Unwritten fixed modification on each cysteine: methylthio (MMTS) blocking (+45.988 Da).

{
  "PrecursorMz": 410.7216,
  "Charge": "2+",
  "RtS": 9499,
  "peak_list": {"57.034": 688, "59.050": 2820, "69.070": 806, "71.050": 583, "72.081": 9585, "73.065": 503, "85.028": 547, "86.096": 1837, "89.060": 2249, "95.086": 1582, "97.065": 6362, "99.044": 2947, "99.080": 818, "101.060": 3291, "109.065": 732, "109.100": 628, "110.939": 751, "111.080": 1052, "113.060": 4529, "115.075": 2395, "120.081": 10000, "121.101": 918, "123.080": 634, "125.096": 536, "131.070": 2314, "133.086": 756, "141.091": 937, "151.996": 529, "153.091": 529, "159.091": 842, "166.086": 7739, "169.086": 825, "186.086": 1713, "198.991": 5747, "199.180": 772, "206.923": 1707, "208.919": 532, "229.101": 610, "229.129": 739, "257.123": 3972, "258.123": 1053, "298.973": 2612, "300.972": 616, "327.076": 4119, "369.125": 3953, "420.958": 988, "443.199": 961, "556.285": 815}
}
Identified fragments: 72.08 Imm-V, 86.10 Imm-L/I, 120.08 Imm-F, 159.09 Imm-W, 166.09 y1, 186.09 b2, 229.13 a3, 257.12 b3, 443.20 b4, 556.29 b5
Matches:
1) NAAWLVF (very likely)
Mass error: +0.9 ppm; Explained intensity: 37%; Backbone bonds with an ion: 5 of 6; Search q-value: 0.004; Organism: Saccharomyces cerevisiae; Observed mass: 819.429 Da

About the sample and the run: Source organism: Saccharomyces cerevisiae. Experimental condition: material: whole cell lysate, affinity pulldown eluate; medium: YPD; time: mid-exponential phase. Proteins were proteolysed with trypsin. The mass spectrometer used for acquisition was Q Exactive.